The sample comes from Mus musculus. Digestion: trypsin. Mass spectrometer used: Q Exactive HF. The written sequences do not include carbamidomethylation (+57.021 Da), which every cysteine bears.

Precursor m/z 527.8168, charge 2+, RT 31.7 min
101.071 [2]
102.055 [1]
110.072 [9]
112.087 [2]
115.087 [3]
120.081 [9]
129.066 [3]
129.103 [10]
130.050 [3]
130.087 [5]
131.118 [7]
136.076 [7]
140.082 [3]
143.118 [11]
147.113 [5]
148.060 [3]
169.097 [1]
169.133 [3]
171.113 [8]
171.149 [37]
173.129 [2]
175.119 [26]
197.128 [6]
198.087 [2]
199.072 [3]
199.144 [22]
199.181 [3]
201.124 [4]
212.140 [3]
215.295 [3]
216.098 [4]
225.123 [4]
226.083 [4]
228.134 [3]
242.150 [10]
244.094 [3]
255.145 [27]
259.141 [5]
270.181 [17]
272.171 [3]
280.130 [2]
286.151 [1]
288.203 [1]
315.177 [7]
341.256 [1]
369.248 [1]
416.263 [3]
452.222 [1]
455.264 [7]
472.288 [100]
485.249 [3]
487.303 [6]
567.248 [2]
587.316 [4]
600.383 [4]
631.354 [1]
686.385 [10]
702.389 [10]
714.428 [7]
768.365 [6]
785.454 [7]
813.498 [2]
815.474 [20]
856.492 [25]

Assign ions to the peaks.
175.119 y1 +R; 472.288 y4 +PVT; 587.316 y5 +D; 686.385 y6 +V; 785.454 y7 +V; 856.492 y8 +A; 199.144 b2 +VV; 270.181 b3 +A; 369.248 b4 +V; 259.141 y2-NH3; 455.264 y4-NH3; 171.149 a2; 341.256 a4; 143.118 int. VA-CO; 169.133 int. PV-CO; 171.113 int. VA; 173.129 int. VT-CO; 197.128 int. PV; 201.124 int. VT; 112.087 imm. R-NH3

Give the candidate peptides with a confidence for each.
VVAVVDPVTR (prob. 0.99)

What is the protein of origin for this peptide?
UDP-glucose:glycoprotein glucosyltransferase 1 (Uggt1, Q6P5E4), residues 989 to 998.

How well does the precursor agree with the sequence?
theoretical_mz=527.8164; error=+0.8 ppm.

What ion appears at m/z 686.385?
The peak at m/z 686.385 comes from y6, that is, the last 6 residues (VDPVTR), charge 1+.